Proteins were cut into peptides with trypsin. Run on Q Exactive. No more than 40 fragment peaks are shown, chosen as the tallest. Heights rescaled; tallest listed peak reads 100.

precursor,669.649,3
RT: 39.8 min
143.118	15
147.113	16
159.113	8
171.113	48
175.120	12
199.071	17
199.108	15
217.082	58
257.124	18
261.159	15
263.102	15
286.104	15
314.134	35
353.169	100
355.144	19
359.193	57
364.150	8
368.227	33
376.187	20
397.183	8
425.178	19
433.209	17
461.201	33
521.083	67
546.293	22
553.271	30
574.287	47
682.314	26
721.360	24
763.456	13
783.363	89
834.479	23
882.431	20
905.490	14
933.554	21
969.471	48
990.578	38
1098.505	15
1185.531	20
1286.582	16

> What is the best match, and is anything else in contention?
PTDFLFTSESVTEGHPDK
Confidence in the match: confident

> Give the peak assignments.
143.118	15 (none)
147.113	16 (y(1))
159.113	8 (none)
171.113	48 (a(2))
175.120	12 (none)
199.071	17 (internal TD-H2O)
199.108	15 (b(2))
217.082	58 (internal TD)
257.124	18 (none)
261.159	15 (internal FL)
263.102	15 (internal DF)
286.104	15 (none)
314.134	35 (b(3))
353.169	100 (none)
355.144	19 (none)
359.193	57 (y(3))
364.150	8 (internal TDF)
368.227	33 (none)
376.187	20 (internal DFL)
397.183	8 (none)
425.178	19 (internal TEGH)
433.209	17 (y(8)-NH3++)
461.201	33 (b(4))
521.083	67 (none)
546.293	22 (a(5))
553.271	30 (y(5))
574.287	47 (b(5))
682.314	26 (y(6))
721.360	24 (b(6))
763.456	13 (none)
783.363	89 (y(7))
834.479	23 (none)
882.431	20 (y(8))
905.490	14 (none)
933.554	21 (none)
969.471	48 (y(9))
990.578	38 (none)
1098.505	15 (y(10))
1185.531	20 (y(11))
1286.582	16 (y(12))

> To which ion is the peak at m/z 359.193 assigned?
The peak at m/z 359.193 is assigned to y(3), which represents the last 3 residues (PDK), charge 1+.